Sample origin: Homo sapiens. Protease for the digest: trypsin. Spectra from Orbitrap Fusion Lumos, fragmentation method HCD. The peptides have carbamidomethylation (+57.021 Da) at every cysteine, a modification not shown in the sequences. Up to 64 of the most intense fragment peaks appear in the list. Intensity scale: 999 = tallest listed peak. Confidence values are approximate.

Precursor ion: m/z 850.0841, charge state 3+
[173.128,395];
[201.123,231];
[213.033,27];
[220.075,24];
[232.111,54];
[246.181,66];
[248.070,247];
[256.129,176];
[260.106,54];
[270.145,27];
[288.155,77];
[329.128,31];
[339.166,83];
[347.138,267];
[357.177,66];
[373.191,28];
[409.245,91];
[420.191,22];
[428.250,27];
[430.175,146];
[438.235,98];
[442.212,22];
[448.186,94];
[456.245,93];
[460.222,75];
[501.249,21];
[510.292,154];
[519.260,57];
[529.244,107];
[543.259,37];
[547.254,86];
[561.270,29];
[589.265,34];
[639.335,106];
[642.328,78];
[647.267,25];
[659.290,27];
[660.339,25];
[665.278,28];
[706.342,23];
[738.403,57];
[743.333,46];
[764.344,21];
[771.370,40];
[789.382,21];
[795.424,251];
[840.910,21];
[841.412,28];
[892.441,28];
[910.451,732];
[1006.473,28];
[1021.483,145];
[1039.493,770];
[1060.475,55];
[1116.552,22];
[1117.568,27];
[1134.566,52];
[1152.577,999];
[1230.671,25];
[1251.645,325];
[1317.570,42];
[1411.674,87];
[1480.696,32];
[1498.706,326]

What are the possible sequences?
CAYVVTRTVSCVLEDGVETYVK
Assignment confidence: 99%

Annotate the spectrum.
y2	246.181
y3	409.245
y4	510.292
y5	639.335
y6	738.403
y7	795.424
y8	910.451
y9	1039.493
y10	1152.577
y11	1251.645
y12	1411.674
y12++	706.342
y13	1498.706
y8-H2O	892.441
y9-H2O	1021.483
y10-H2O	1134.566
y13-H2O	1480.696
y15-H2O++	840.910
internal-VT-CO	173.128
internal-VT	201.123
internal-SC-CO	220.075
internal-CV-CO	232.111
internal-SC	248.070
internal-CV	260.106
internal-TVS-H2O	270.145
internal-TVS	288.155
internal-VSC-H2O	329.128
internal-VSC	347.138
internal-CVL	373.191
internal-TVSC	448.186
internal-SCVL	460.222
y15-H2O++ M+1	841.412

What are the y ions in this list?
y2, y3, y4, y5, y6, y7, y8, y9, y10, y11, y12 and y13.

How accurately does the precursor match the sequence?
m/z (calc) = 850.0856; error = -1.7 ppm.

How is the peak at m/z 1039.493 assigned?
Ion: y9. m/z: 1039.493. Corresponds to the last 9 residues (EDGVETYVK), charge 1+.

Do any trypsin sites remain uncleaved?
n = 1; after R7.